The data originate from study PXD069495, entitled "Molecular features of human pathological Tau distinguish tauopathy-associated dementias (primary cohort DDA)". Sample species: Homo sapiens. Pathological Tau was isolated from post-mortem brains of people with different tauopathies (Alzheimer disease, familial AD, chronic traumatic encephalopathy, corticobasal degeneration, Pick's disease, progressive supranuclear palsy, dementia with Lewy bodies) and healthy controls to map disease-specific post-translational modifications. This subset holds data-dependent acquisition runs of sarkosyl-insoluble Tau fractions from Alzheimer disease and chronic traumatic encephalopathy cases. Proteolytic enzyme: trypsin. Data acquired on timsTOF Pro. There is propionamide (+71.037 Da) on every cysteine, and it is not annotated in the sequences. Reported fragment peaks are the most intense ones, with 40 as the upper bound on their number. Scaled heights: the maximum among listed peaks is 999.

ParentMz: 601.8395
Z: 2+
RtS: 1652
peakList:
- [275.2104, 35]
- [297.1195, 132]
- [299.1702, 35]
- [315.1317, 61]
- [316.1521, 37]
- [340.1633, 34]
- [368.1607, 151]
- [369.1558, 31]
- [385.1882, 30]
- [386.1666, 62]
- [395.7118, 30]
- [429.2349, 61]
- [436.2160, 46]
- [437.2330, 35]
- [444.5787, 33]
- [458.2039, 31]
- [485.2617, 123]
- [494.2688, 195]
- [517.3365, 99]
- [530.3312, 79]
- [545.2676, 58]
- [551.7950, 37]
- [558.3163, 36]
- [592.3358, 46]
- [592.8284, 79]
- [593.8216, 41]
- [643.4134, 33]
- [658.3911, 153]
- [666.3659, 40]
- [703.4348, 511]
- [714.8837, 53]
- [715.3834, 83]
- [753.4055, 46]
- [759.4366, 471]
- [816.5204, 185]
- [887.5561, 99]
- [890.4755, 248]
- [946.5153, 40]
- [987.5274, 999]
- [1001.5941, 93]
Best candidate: SKPMTQILER
How sure: 99%
Not ruled out: none
Modifications: none | Molecular formula: C51H91N15O16S | Calculated mass: 1201.6489 Da | Error: +12.9 ppm | Matched intensity: 52% | Protein: Inositol hexakisphosphate and diphosphoinositol-pentakisphosphate kinase 1 (PPIP5K1, Q6PFW1) | Species: Homo sapiens | Observed mass: 1201.664 Da | Residues the ladder does not order: I7-R10
Fragment matches: {"437.23": "y7-NH3^2", "458.20": "internal PMTQ", "485.26": "y8-H2O^2", "494.27": "y8^2", "530.33": "y4", "558.32": "y9^2", "592.83": "precursor-H2O^2", "658.39": "y5", "759.44": "y6", "890.48": "y7", "987.53": "y8"}
Probable co-eluting peptide: EANAISVELKK, charge 2, m/z 601.33; its peaks: y2 275.21, b3 315.13, b4 386.17, y4 517.34, y6 703.43, y7 816.52, y8 887.56, y9 1001.59